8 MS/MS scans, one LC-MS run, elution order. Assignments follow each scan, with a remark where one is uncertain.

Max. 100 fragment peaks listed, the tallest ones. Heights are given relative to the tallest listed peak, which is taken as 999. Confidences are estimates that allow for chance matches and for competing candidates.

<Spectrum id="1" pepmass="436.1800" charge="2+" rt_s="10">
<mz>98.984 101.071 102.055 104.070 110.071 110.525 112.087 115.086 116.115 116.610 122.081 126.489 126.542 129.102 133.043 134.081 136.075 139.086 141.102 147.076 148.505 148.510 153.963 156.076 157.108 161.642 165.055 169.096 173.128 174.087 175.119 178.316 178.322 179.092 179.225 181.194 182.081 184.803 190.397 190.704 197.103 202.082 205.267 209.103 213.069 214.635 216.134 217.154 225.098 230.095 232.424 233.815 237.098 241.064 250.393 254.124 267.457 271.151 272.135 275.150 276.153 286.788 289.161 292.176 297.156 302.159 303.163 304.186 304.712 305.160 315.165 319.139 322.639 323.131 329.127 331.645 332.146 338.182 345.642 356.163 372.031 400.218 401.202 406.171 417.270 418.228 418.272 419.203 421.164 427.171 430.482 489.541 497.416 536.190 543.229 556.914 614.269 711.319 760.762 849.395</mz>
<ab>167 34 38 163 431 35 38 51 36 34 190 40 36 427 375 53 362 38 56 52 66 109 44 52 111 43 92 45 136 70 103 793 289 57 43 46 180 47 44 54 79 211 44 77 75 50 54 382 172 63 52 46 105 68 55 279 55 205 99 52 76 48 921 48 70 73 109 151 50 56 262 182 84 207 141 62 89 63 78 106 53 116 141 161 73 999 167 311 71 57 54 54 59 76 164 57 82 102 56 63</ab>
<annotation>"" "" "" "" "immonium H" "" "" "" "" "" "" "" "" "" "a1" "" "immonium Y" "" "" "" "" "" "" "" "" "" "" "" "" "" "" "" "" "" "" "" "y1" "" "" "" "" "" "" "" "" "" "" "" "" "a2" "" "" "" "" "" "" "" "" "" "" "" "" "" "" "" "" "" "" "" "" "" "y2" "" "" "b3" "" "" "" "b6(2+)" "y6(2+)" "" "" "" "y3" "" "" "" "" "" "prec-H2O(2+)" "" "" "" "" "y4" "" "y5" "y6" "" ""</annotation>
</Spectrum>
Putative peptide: C[Carbamidomethyl]PAHSHY
P(correct): 0.95
Calculated mass: 870.3443 Da; Mass error: +1.3 ppm; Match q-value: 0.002; Organism: Homo sapiens; Peptide ends: one end was not made by the enzyme; Residues the ladder does not order: none

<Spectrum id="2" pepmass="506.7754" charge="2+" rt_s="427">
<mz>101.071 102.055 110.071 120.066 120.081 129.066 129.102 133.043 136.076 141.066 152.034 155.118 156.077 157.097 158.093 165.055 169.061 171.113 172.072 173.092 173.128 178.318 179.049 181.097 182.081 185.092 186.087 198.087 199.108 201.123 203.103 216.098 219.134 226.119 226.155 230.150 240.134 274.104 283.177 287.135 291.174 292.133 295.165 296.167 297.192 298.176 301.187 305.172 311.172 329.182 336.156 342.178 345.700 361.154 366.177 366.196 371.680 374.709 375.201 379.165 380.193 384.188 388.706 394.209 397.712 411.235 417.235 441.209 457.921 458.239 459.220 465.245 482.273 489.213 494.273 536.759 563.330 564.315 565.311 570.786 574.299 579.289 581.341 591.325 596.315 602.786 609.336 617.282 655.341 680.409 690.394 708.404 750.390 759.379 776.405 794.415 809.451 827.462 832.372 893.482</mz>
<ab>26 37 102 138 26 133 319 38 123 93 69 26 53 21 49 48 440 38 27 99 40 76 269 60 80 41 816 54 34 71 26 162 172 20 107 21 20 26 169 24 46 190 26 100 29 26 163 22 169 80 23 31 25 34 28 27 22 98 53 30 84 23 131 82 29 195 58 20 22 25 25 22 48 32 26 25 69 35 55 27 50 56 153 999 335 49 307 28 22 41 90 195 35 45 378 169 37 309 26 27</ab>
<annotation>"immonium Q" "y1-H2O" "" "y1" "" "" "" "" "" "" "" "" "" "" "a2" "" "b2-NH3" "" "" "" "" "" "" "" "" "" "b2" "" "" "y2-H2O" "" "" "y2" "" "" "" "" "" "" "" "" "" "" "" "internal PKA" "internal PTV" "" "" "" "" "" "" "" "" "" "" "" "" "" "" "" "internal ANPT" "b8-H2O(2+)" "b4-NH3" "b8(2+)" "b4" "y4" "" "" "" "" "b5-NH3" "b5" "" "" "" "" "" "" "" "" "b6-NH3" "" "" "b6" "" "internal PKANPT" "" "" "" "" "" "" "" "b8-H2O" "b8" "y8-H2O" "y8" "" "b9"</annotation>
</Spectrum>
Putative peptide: GQPKANPTVT
P(correct): 0.99
Calculated mass: 1011.5349 Da; Mass error: +1.3 ppm; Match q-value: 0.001; Peptide ends: one end was not made by the enzyme; Residues the ladder does not order: G1-Q2, P3-K4, P7-T8

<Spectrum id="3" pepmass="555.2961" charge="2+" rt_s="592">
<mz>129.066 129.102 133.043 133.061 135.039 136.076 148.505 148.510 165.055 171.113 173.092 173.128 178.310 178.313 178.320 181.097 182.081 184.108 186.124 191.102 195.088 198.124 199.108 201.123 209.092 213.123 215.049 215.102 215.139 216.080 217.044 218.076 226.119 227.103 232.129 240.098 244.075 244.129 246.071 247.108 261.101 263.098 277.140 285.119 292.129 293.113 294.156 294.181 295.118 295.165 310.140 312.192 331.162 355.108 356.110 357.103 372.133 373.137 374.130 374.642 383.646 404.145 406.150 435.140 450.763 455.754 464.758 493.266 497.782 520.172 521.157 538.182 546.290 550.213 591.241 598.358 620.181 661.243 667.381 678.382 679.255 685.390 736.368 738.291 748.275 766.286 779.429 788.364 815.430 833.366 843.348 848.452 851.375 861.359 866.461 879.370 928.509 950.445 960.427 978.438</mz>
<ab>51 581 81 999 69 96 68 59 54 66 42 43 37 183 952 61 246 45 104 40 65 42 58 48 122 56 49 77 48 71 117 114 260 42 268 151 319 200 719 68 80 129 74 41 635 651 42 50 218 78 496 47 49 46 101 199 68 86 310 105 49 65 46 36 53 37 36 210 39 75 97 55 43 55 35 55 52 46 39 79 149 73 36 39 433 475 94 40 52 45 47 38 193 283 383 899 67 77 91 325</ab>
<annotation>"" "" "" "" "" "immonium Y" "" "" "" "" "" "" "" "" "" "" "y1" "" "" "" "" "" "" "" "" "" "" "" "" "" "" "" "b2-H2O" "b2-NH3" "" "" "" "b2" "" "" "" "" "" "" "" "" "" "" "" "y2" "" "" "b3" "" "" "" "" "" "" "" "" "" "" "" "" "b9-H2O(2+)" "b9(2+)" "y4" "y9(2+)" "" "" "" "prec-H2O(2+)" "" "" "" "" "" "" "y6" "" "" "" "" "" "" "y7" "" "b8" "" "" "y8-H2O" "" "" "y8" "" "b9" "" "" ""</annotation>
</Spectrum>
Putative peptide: DKSTGKPTLY
P(correct): 0.90
Calculated mass: 1108.5764 Da; Mass error: +1.1 ppm; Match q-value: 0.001; Organism: Homo sapiens; Peptide ends: one end was not made by the enzyme; Residues the ladder does not order: G5-K6, P7-T8

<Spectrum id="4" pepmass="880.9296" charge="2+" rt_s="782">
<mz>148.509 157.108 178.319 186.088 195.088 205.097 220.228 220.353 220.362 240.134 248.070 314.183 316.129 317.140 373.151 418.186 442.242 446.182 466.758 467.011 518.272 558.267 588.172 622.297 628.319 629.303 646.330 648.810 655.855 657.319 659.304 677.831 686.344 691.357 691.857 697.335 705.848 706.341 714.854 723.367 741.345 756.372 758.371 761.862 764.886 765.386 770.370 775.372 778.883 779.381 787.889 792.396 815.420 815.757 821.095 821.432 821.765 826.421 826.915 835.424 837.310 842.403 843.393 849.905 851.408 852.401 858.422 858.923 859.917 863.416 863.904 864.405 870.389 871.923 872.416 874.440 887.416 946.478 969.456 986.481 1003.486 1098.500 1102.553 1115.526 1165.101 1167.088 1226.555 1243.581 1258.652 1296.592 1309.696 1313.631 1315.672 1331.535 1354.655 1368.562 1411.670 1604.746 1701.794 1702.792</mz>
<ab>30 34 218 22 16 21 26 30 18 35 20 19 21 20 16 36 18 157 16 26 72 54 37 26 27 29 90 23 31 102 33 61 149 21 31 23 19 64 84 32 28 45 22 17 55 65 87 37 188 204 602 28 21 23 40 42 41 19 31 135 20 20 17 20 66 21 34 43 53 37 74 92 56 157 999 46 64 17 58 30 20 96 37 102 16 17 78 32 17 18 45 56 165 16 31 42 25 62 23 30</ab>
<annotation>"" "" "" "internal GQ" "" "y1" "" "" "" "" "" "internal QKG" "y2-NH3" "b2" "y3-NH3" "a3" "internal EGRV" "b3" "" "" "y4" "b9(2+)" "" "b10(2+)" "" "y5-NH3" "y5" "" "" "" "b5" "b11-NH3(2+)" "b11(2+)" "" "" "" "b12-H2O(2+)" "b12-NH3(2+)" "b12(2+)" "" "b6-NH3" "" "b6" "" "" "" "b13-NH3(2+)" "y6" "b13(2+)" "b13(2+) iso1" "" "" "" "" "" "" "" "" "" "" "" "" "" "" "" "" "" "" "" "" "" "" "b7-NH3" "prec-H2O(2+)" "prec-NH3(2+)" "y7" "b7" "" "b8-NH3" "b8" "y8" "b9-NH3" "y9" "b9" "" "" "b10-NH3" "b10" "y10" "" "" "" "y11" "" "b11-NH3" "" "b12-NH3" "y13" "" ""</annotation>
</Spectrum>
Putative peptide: RC[Carbamidomethyl]EGRVEVEQKGQW
P(correct): 0.99
Calculated mass: 1759.8424 Da; Mass error: +1.3 ppm; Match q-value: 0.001; Organism: Homo sapiens; Peptide ends: one end was not made by the enzyme; Residues the ladder does not order: none

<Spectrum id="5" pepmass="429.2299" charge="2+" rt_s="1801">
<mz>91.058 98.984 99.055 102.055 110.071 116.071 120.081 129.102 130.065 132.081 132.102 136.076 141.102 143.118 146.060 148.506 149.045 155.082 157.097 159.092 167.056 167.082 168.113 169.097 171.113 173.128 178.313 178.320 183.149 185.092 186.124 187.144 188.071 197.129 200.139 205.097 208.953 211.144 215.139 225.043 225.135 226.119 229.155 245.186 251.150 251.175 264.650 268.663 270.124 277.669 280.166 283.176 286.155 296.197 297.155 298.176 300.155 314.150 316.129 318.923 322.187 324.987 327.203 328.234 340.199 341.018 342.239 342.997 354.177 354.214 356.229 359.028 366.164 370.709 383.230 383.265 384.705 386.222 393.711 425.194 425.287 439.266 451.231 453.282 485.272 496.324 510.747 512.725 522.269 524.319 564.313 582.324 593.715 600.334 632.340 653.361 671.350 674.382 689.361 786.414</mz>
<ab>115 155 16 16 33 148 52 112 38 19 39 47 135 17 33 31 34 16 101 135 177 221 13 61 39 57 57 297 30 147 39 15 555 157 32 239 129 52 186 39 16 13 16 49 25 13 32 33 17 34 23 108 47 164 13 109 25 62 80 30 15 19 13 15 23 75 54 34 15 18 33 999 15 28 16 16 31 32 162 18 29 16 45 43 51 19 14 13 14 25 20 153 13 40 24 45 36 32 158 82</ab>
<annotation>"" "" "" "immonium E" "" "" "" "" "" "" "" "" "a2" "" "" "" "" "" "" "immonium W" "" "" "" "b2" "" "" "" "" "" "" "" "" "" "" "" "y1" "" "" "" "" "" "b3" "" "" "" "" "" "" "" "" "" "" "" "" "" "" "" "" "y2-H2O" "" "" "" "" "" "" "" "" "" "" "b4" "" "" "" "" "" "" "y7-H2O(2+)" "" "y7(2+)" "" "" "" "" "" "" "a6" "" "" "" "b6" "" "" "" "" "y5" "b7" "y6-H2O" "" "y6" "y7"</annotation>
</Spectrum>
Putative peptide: APGKGLEW
P(correct): 0.99
Calculated mass: 856.4443 Da; Mass error: +1.1 ppm; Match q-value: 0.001; Peptide ends: one end was not made by the enzyme; Residues the ladder does not order: G5-L6

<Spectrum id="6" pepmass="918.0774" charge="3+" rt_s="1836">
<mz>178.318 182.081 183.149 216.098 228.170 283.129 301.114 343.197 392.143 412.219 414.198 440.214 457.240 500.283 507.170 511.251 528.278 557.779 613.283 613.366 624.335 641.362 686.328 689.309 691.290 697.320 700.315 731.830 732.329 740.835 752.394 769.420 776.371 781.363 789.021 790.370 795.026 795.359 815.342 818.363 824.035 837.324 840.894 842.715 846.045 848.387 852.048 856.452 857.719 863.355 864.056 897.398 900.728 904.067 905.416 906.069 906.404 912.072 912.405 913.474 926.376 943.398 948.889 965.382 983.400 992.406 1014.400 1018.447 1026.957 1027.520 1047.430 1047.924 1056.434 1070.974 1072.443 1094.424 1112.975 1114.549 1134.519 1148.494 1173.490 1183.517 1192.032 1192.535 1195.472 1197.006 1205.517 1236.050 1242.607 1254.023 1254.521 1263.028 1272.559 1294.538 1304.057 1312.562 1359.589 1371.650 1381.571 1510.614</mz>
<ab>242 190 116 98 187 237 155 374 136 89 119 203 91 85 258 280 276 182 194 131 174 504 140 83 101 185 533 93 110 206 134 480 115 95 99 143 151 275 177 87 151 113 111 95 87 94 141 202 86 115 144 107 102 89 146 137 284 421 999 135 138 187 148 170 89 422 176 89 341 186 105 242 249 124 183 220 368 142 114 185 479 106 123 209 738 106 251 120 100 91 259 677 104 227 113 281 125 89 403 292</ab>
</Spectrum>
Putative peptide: unidentified

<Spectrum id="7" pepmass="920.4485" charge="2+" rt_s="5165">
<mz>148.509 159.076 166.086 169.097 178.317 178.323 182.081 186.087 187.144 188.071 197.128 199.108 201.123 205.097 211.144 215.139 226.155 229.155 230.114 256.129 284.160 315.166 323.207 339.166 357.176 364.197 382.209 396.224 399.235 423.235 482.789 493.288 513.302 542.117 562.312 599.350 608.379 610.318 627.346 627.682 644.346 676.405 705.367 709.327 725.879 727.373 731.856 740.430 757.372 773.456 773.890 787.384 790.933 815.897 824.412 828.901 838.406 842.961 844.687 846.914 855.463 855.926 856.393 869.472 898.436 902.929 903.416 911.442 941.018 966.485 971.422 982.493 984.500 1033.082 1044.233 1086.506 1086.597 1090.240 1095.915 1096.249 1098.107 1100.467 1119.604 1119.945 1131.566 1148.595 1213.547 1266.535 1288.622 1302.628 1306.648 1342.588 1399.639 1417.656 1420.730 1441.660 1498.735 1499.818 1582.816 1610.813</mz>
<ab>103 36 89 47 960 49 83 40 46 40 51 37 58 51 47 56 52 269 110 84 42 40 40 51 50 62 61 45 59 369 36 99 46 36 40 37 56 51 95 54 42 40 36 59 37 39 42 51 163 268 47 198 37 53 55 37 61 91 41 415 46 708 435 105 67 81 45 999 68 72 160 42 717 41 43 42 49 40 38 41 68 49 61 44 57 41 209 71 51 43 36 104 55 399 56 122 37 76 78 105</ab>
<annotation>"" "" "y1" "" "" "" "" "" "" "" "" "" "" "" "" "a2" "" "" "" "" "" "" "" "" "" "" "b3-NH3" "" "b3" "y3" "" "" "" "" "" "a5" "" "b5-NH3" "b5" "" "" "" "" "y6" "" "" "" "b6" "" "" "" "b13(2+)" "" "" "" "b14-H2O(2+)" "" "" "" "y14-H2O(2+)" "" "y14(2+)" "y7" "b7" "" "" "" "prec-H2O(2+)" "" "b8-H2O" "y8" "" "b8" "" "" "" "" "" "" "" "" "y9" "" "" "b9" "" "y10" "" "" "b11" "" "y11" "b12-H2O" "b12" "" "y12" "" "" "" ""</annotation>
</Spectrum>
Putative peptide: ELRVELEDFNGN[Deamidated]RTF
P(correct): 0.99
Calculated mass: 1838.8799 Da; Mass error: +1.4 ppm; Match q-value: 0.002; Organism: Homo sapiens; Residues the ladder does not order: L2-R3, N10-G11

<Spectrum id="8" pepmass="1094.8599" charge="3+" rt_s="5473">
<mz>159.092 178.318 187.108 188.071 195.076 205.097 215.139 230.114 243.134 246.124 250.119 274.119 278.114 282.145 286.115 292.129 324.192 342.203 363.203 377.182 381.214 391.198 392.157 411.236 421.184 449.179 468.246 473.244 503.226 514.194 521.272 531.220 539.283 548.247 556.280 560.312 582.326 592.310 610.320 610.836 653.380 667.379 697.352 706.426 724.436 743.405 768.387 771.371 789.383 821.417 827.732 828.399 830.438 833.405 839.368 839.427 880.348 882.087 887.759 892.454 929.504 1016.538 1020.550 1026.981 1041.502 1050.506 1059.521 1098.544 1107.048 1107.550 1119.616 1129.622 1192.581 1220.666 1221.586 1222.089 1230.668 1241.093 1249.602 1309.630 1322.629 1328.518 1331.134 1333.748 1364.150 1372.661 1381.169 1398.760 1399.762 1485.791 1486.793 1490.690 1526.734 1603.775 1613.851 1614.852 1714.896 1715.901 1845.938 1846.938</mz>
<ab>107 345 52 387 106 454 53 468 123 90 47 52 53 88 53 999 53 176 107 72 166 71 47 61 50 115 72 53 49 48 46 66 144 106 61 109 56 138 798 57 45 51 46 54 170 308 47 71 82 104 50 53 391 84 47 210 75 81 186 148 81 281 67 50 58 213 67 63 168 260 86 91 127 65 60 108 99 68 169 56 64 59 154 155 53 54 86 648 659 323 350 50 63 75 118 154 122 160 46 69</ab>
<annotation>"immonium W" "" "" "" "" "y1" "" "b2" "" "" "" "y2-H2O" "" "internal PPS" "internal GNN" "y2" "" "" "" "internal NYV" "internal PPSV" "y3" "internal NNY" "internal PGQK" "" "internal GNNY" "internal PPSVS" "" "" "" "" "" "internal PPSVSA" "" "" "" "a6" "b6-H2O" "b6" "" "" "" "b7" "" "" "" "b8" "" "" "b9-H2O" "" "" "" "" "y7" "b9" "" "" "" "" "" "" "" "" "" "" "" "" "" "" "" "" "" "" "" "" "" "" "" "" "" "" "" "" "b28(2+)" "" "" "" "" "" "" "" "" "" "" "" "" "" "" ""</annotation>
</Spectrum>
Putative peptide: TQPPSVSAAPGQKVTISC[Carbamidomethyl]SGSSSNIGNNYVSW isolated at M+2
P(correct): 0.90
Calculated mass: 3279.5466 Da; Organism: Homo sapiens; Residues the ladder does not order: T1-Q2, P3-V6, P10-I25, G26-N28

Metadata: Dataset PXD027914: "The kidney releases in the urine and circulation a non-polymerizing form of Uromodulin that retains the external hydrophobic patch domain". The sample was prepared from Homo sapiens. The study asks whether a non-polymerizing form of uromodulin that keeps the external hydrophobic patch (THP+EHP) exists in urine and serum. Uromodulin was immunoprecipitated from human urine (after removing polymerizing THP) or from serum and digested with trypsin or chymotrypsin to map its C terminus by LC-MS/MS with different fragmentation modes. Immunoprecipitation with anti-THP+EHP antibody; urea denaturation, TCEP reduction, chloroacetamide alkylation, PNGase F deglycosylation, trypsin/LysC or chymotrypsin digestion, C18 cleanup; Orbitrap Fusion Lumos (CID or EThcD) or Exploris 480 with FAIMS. Conditions of this sample: method: Orbitrap Fusion Lumos, chymotrypsin digest, EThcD. Peptides were generated by digestion with chymotrypsin. Which fragmentation method? HCD.